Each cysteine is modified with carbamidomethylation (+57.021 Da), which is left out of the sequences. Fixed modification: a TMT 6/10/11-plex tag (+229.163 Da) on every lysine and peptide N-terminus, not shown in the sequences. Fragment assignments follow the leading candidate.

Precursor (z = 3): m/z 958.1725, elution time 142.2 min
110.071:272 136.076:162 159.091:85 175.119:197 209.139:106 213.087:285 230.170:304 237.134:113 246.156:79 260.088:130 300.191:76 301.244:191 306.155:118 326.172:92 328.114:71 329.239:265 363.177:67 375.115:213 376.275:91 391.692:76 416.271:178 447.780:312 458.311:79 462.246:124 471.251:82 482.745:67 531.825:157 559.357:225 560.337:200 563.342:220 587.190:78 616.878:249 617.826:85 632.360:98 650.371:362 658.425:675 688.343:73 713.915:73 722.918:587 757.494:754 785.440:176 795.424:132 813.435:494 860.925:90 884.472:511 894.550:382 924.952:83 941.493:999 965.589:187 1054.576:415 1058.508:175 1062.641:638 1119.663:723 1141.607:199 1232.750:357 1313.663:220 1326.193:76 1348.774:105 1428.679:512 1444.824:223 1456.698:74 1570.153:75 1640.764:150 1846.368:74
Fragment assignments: 175.119 (y1) | 246.156 (y2) | 458.311 (y4) | 559.357 (y5) | 658.425 (y6) | 757.494 (y7) | 894.550 (y8) | 447.780 (y8++) | 965.589 (y9) | 1062.641 (y10) | 531.825 (y10++) | 1119.663 (y11) | 560.337 (y11++) | 1232.750 (y12) | 616.878 (y12++) | 1444.824 (y14) | 722.918 (y14++) | 329.239 (b1) | 416.271 (b2) | 563.342 (b3) | 650.371 (b4) | 813.435 (b5) | 884.472 (b6) | 941.493 (b7) | 1054.576 (b8) | 1141.607 (b9) | 1313.663 (b11) | 1428.679 (b12) | 1640.764 (b14) | 1058.508 (b19++) | 713.915 (y14-H2O++) | 632.360 (b4-H2O) | 795.424 (b5-H2O) | 301.244 (a1) | 785.440 (a5) | 209.139 (HV-CO internal) | 213.087 (DP internal) | 237.134 (HV internal) | 260.088 (SGD internal) | 300.191 (VVT internal) | 306.155 (PAH internal) | 326.172 (PDL internal) | 328.114 (DDP internal) | 363.177 (GPAH internal) | 375.115 (SGDD internal) | 110.071 (imm. H) | 136.076 (imm. Y) | 230.170 (cleaved tag)
First choice: VSFSYAGLSGDDPDLGPAHVVTVIAR, confident, 99%
Molecular formula: C126[13C]4H203N32[15N]O40
Monoisotopic mass: 2871.4970 Da
Precursor error: -0.4 ppm
Bonds covered: 22 of 25
Protein: Transmembrane protein 43 (TMEM43, A0ABI7XBY5)
Residues: 241-266
Protein's organism: Felis catus
Observed mass: 2871.496 Da
Order not fixed by the main ion series: G10-D11, P13-D14, V23-I24

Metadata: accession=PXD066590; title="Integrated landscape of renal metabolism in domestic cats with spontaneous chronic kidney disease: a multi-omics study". Source organism: Felis catus. Experimental condition: material: kidney medulla. Cleaved with trypsin. The spectra were recorded on Orbitrap Fusion Lumos.